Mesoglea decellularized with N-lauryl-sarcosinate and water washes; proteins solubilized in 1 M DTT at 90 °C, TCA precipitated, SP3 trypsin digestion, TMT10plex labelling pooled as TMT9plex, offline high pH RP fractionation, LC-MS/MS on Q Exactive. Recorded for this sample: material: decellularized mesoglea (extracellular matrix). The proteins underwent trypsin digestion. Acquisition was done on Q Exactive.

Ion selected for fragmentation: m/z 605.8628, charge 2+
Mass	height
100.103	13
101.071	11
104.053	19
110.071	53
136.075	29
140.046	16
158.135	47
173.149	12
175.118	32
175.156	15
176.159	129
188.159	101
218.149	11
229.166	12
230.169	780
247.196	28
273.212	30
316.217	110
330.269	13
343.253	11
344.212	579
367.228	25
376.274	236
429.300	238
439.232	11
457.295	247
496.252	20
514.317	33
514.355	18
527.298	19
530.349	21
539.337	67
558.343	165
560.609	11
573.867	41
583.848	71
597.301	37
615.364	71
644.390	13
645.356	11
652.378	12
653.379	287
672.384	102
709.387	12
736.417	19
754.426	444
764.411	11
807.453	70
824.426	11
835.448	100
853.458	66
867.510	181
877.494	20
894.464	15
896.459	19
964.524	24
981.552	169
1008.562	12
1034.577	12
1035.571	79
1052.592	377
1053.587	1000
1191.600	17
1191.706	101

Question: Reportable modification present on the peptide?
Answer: Yes, as follows: a TMT 6/10/11-plex tag on the N-terminus and a TMT 6/10/11-plex tag on K7.

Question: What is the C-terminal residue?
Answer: The residue is lysine (K).

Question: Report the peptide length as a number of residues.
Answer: A total of 7 residues.

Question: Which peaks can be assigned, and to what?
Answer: 376.274 y1 +K(+229.16), 539.337 y2 +Y, 653.379 y4 +GG, 754.426 y5 +T, 867.510 y6 +I, 344.212 b1 +(+229.16)-N, 457.295 b2 +I, 558.343 b3 +T, 615.364 b4 +G, 672.384 b5 +G, 835.448 b6 +Y, 736.417 y5-H2O, 316.217 a1, 429.300 a2, 530.349 a3, 644.390 a5, 807.453 a6, 136.075 Y immonium, 230.169 tag ion

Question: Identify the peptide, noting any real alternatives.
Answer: (+229.16)-NITGGYK(+229.16) 99%

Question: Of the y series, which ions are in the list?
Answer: y1, y2, y4, y5 and y6.

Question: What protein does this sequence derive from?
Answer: Lysine--tRNA ligase (NEMVEDRAFT_v1g228574, A7RR97), residues 336 to 342.